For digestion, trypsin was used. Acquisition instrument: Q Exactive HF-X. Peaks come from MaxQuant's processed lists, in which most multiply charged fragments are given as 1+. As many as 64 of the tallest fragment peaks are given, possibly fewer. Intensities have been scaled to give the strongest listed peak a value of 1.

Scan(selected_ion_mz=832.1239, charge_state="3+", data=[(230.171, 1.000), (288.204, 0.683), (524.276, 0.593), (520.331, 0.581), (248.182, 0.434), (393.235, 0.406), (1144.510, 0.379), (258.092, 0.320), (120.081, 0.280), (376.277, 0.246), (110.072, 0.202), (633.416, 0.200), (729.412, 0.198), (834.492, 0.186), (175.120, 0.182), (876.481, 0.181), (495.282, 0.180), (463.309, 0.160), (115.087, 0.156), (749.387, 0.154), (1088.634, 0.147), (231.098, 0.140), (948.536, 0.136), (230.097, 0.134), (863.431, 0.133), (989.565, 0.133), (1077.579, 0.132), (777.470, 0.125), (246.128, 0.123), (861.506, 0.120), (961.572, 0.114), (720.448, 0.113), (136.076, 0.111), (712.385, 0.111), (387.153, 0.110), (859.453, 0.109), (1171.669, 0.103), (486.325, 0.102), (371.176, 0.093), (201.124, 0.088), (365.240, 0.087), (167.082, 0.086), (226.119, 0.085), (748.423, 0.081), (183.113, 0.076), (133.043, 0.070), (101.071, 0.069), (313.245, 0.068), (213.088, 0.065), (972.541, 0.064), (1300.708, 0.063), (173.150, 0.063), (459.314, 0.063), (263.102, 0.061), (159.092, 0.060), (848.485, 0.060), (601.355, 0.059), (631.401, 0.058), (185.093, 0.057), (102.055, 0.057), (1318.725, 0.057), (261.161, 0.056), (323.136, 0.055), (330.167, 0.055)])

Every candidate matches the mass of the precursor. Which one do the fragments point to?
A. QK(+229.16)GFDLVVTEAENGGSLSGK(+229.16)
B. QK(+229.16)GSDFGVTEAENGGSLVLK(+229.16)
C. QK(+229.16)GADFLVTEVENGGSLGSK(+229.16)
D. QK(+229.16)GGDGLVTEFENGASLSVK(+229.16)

QK(+229.16)GADFLVTEVENGGSLGSK(+229.16), option C.

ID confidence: 99%
Assigned peaks:
101.071 a1
102.055 imm E
120.081 imm F
230.171 whole tag
330.167 internal VTE
376.277 y1
463.309 y2
486.325 b2
495.282 b7 2+
520.331 y3
601.355 internal K(+229.16)GAD
633.416 y4
712.385 b5-NH3
720.448 y5
729.412 b5
777.470 y6
834.492 y7
848.485 a6
859.453 b14 2+
876.481 b6
948.536 y8
961.572 a7
972.541 b7-NH3
989.565 b7
1077.579 y9
1088.634 b8
1171.669 b9-H2O
1300.708 b10-H2O
1318.725 b10